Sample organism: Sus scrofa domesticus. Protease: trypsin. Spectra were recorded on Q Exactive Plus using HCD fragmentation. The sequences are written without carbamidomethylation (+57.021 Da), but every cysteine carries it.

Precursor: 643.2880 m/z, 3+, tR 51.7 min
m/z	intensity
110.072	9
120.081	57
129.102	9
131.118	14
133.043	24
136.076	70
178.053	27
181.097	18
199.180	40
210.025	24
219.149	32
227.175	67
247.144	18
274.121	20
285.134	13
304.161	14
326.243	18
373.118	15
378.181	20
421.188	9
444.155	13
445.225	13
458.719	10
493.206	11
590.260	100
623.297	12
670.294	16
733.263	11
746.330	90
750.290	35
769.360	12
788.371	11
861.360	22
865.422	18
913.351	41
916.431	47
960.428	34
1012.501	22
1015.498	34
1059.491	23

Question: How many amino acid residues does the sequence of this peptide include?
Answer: The peptide has 15 residues.

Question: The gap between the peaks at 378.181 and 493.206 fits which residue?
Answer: With a residue mass of 115.027, aspartate (D) matches the gap of 115.025.

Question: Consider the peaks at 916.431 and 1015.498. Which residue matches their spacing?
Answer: Gap 99.067: valine (V), residue mass 99.068.

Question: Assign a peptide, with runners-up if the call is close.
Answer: FVFHQEQVYCPDCAK (0.99)

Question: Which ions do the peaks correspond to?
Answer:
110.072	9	Imm-H
120.081	57	Imm-F
129.102	9	y1-H2O
131.118	14	?
133.043	24	Imm-C(cam)
136.076	70	Imm-Y
178.053	27	?
181.097	18	?
199.180	40	?
210.025	24	?
219.149	32	a2
227.175	67	?
247.144	18	b2
274.121	20	?
285.134	13	int(FH)
304.161	14	?
326.243	18	?
373.118	15	int(CPD)
378.181	20	y3
421.188	9	?
444.155	13	int(PDCA)
445.225	13	?
458.719	10	b7(2+)
493.206	11	y4
590.260	100	y5
623.297	12	?
670.294	16	?
733.263	11	y6-NH3
746.330	90	?
750.290	35	y6
769.360	12	?
788.371	11	b6
861.360	22	?
865.422	18	?
913.351	41	y7
916.431	47	b7
960.428	34	?
1012.501	22	?
1015.498	34	b8
1059.491	23	?

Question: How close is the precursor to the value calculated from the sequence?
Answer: Theoretical m/z = 643.2870, thus error = +1.5 ppm.